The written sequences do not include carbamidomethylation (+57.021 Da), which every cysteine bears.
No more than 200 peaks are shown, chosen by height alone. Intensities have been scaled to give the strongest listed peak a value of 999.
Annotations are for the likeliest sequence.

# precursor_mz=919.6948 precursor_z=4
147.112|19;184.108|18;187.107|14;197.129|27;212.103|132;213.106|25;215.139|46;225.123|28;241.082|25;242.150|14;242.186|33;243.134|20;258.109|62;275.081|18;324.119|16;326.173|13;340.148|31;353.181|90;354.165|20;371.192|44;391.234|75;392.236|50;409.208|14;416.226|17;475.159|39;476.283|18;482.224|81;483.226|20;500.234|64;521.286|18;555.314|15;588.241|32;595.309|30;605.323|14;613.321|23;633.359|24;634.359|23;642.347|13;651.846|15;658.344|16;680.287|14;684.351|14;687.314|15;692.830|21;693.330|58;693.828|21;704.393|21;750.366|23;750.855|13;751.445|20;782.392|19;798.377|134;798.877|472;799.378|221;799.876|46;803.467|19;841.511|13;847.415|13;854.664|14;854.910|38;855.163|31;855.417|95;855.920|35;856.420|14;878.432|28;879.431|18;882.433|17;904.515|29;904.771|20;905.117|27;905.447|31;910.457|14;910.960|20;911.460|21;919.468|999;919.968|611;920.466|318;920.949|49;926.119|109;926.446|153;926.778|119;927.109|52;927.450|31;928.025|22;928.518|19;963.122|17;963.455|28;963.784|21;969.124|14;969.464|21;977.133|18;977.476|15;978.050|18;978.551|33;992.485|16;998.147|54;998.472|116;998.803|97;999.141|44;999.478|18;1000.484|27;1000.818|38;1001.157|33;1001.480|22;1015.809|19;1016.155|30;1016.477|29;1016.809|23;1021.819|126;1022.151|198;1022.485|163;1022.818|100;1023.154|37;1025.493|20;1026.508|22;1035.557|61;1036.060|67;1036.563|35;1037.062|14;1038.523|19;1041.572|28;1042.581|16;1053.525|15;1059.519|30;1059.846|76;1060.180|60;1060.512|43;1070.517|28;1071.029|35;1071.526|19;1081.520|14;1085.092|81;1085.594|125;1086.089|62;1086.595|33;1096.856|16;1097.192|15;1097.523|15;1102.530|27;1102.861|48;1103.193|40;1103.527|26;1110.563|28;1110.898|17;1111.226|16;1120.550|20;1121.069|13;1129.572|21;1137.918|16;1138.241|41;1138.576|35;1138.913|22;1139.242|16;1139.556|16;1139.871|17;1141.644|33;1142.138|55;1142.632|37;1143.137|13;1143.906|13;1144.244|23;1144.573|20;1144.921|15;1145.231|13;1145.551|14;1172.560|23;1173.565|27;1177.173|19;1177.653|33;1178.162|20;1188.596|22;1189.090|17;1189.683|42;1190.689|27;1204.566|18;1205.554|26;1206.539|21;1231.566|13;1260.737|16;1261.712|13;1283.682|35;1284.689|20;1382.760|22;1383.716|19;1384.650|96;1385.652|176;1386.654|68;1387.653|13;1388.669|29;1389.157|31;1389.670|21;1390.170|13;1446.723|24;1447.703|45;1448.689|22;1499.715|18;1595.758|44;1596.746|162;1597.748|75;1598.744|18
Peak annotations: 476.283 = y4, 605.323 = y5 +E, 704.393 = y6 +V, 803.467 = y7 +V, 904.515 = y8 +T, 1041.572 = y9 +H, 521.286 = y9++, 1188.596 = y10 +M(ox), 782.392 = y13++ +FDL, 882.433 = y15++ +AE, 1070.517 = y18++ +YNV, 855.417 = y22+++, 1388.669 = y24++ +PD, 926.119 = y24+++, 969.124 = y25+++ +E, 998.147 = y26+++ +S, 1021.819 = y27+++ +A, 1059.519 = y28+++ +I, 1102.530 = y29+++ +E, 1145.231 = y30+++ +Q, 243.134 = b2 +EL, 371.192 = b3 +Q, 500.234 = b4 +E, 613.321 = b5 +I, 684.351 = b6 +A, 992.485 = b18++, 1283.682 = y11-H2O, 642.347 = y11-H2O++, 1038.523 = y18-CH4SO++, 225.123 = b2-H2O, 353.181 = b3-H2O, 354.165 = b3-NH3, 482.224 = b4-H2O, 595.309 = b5-H2O, 215.139 = a2, 483.226 = b4-H2O isotope, 926.446 = y24+++ isotope, 926.778 = y24+++ 2nd isotope, 927.109 = y24+++ 3rd isotope, 969.464 = y25+++ isotope, 1022.151 = y27+++ isotope, 1022.485 = y27+++ 2nd isotope, 1022.818 = y27+++ 3rd isotope, 1042.581 = y9 isotope, 1059.846 = y28+++ isotope, 1060.180 = y28+++ 2nd isotope, 1060.512 = y28+++ 3rd isotope, 1102.861 = y29+++ isotope, 1103.193 = y29+++ 2nd isotope, 1103.527 = y29+++ 3rd isotope, 1284.689 = y11-H2O isotope
Putative peptide: ELQEIASEPDSTHVYNVAEFDLM(ox)HTVVESLTR
Probability: 99%
Mods: oxidation on M23; Theoretical neutral mass: 3674.7410 Da; Explained intensity: 25%; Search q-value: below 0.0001; Neutral mass: 3674.750 Da

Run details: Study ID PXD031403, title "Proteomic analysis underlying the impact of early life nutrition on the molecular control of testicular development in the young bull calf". The sample was sourced from Bos taurus. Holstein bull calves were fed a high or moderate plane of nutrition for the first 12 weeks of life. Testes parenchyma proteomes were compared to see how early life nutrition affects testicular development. Sample details: material: testes parenchyma. Digestion of the proteins employed trypsin. MS instrument: Q Exactive | fragmentation: HCD.